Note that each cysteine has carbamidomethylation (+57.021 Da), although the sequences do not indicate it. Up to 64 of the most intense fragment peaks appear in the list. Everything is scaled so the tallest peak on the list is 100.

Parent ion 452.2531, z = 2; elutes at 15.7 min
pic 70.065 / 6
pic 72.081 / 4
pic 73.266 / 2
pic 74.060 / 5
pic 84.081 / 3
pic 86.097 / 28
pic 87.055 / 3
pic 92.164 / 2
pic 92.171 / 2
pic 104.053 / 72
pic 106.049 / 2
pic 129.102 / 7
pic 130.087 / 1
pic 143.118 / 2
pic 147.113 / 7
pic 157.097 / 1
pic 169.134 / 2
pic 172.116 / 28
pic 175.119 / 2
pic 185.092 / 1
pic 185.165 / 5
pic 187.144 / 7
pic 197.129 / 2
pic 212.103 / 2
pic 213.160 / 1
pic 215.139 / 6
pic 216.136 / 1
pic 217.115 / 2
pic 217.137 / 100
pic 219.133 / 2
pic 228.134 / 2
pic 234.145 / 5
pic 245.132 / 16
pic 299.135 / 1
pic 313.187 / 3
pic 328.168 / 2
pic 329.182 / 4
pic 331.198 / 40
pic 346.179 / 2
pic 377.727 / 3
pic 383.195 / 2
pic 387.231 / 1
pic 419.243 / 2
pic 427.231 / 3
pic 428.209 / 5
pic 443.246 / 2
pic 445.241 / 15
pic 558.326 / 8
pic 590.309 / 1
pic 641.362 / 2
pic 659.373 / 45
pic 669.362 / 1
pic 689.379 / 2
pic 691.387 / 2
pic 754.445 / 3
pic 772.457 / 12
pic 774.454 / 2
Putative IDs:
1) MLTINPSK	99%
Calculated monoisotopic mass: 902.4895 Da
Mass error: +2.3 ppm
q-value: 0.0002
Protein: Calcium/calmodulin-dependent protein kinase type II subunit alpha (Camk2a, P11798)
Position in protein: 251-258
Species: Mus musculus
Precursor neutral mass: 902.492 Da
Residues the ladder does not order: none
Annotated peaks: 147.113 [y1], 234.145 [y2], 331.198 [y3], 445.241 [y4], 558.326 [y5], 659.373 [y6], 772.457 [y7], 245.132 [b2], 346.179 [b3], 129.102 [y1-H2O], 130.087 [y1-NH3], 216.136 [y2-H2O], 313.187 [y3-H2O], 427.231 [y4-H2O], 641.362 [y6-H2O], 754.445 [y7-H2O], 377.727 [y7-H2O 2+], 328.168 [b3-H2O], 217.137 [a2], 443.246 [precursor-H2O 2+], 157.097 [internal PS-CO], 185.092 [internal PS], 187.144 [internal LT-CO], 197.129 [internal LT-H2O], 212.103 [internal NP], 215.139 [internal LT], 228.134 [internal IN], 299.135 [internal NPS], 329.182 [internal TIN], 70.065 [immonium P], 74.060 [immonium T], 84.081 [immonium K-NH3], 86.097 [immonium L/I], 87.055 [immonium N], 104.053 [immonium M]

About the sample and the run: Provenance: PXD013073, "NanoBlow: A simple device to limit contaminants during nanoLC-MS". In terms of species, the sample is from Mus musculus. Sample details: material: brain tryptic digest; dose: 500 ng peptide injected. Proteolytic enzyme: trypsin. Instrument and fragmentation method: Q Exactive, HCD.